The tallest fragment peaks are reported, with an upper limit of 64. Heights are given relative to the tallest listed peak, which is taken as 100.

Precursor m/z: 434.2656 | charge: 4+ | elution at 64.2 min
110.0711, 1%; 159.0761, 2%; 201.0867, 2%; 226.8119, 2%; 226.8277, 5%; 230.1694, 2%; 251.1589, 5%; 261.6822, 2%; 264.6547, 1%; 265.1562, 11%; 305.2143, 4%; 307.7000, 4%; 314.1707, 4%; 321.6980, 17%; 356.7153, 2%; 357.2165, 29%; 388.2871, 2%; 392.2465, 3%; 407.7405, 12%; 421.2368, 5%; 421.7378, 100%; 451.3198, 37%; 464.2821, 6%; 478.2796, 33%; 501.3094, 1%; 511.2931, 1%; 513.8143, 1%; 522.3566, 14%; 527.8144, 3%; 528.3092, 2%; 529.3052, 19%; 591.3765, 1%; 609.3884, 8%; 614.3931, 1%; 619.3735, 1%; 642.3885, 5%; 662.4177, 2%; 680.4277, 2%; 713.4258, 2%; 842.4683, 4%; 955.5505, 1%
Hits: {"[TMTpro]-SHLAELVASAK[TMTpro]": "99%"}
Modified residues: a TMTpro tag on the N-terminus and a TMTpro tag on K11
Calculated mass: 1733.0333 Da
Share of listed intensity explained: 86%
Backbone bonds with an ion: 10 of 10
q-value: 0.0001
Fragment assignments: y1+ (451.3198); y2+ (522.3566); y2++ (261.6822); y3+ (609.3884); y4+ (680.4277); b1+ (392.2465); b2+ (529.3052); b2++ (265.1562); b3+ (642.3885); b3++ (321.6980); b4+ (713.4258); b4++ (357.2165); b5+ (842.4683); b5++ (421.7378); b6+ (955.5505); b6++ (478.2796); b7++ (527.8144); y3-H2O+ (591.3765); y4-H2O+ (662.4177); b2-H2O+ (511.2931); a2+ (501.3094); a3+ (614.3931); int(AS) (159.0761); int(AE) (201.0867); int(LAE) (314.1707); imm(H) (110.0711); whole tag (305.2143)

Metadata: Proteins were subjected to digestion with trypsin. The instrument used was Orbitrap Fusion Lumos.